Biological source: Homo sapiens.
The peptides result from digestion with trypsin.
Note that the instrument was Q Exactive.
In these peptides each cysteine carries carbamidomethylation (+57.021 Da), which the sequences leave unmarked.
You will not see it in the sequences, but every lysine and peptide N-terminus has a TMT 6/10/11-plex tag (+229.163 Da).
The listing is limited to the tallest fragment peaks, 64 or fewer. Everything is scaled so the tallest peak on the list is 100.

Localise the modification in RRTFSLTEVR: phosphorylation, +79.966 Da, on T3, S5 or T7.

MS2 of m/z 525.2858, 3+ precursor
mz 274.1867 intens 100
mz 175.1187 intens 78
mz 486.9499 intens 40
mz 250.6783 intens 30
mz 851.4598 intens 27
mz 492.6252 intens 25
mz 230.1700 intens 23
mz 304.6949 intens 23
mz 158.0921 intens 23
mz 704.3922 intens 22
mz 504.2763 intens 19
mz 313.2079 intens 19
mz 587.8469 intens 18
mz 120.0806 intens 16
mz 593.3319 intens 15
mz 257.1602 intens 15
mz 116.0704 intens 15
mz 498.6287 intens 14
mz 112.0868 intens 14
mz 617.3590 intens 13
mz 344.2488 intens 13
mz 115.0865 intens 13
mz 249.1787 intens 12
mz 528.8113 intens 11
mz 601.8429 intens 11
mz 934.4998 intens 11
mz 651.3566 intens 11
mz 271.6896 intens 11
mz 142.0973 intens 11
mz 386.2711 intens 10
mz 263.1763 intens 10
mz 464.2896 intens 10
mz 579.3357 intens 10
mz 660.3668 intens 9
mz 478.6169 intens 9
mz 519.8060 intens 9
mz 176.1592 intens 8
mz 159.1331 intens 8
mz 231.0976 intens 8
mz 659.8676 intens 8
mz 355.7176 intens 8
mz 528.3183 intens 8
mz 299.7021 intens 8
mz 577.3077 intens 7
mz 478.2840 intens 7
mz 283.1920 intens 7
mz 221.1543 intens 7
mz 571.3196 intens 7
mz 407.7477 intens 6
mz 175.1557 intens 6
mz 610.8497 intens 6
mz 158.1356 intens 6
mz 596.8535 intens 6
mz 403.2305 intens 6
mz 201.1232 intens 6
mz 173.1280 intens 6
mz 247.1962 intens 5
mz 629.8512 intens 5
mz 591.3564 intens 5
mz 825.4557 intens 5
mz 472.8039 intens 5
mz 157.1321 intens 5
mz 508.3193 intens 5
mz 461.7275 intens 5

The modification must be on T3, not on S5, to fit y6 at 704.3922 and y7 at 851.4598. A modification at T3 accounts for y4 at 504.2763, y6 at 704.3922 and y7 at 851.4598, whereas one at T7 does not. The modification is located at T3, i.e. RRT[+79.9663]FSLTEVR.

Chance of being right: 99%
Peaks accounted for: 274.1867 -> y2, 175.1187 -> y1, 851.4598 -> y7, 492.6252 -> precursor-H3PO4(3+), 230.1700 -> tag ion, 158.0921 -> y1-NH3, 704.3922 -> y6, 504.2763 -> y4, 313.2079 -> b3-H3PO4(2+), 120.0806 -> imm F, 257.1602 -> y2-NH3, 112.0868 -> imm R-NH3, 617.3590 -> y5, 601.8429 -> b8-H3PO4(2+), 934.4998 -> y8-H3PO4, 271.6896 -> b2(2+), 386.2711 -> b1, 263.1763 -> b2-NH3(2+), 231.0976 -> internal TE, 577.3077 -> b7-H2O(2+), 403.2305 -> y3, 201.1232 -> internal SL, 173.1280 -> internal SL-CO